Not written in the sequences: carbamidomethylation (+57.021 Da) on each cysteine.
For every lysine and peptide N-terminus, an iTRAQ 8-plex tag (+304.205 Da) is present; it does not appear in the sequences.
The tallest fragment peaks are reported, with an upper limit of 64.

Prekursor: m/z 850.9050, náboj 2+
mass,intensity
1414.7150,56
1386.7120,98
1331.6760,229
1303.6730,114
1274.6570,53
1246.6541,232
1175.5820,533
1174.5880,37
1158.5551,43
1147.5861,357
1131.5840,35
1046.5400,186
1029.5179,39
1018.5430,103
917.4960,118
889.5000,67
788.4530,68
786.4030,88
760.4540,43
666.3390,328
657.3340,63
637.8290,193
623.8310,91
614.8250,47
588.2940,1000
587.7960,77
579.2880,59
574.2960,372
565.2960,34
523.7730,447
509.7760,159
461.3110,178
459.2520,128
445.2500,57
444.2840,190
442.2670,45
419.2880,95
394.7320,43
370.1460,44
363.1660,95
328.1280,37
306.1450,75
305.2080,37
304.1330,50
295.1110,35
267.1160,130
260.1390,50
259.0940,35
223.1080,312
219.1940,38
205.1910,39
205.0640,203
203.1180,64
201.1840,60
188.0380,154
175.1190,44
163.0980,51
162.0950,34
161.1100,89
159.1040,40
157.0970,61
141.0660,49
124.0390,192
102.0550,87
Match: RPTEEEEVGM(ox)FG
Confidence: 0.99
Modified residues: oxidation on M10 | Molecular formula: C65[13C]7H113N18[15N]O26S | Mass error: -4.4 ppm | Cleavages seen: 8 of 11 | Protein match: Clp R domain-containing protein (PHATR_25856, B5Y5I5) | Organism: Phaeodactylum tricornutum | Residues whose order the peaks leave open: P2-E4, F11-G12
Annotation: 102.0550 is immonium E; 157.0970 is int. VG; 205.0640 is int. GM(ox); 223.1080 is y2; 259.0940 is int. EE; 267.1160 is int. M(ox)F-CO; 295.1110 is int. M(ox)F; 304.1330 is int. VGM(ox); 306.1450 is y3-CH4SO; 363.1660 is y4-CH4SO; 370.1460 is y3; 461.3110 is b1; 523.7730 is b6²⁺; 579.2880 is b7-H2O²⁺; 588.2940 is b7²⁺; 637.8290 is b8²⁺; 657.3340 is b9-H2O²⁺; 666.3390 is b9²⁺; 788.4530 is b4; 889.5000 is a5; 917.4960 is b5; 1018.5430 is a6; 1029.5179 is b6-NH3; 1046.5400 is b6; 1147.5861 is a7; 1158.5551 is b7-NH3; 1175.5820 is b7; 1246.6541 is a8; 1274.6570 is b8; 1303.6730 is a9; 1331.6760 is b9; 1414.7150 is b10-CH4SO

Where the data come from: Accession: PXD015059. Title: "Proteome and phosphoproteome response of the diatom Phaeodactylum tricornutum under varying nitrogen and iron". Source organism: Phaeodactylum tricornutum. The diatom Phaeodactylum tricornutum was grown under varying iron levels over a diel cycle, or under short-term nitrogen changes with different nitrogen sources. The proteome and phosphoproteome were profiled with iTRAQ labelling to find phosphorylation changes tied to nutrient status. The digesting enzyme was trypsin. Mass spectrometer used: LTQ Orbitrap Velos.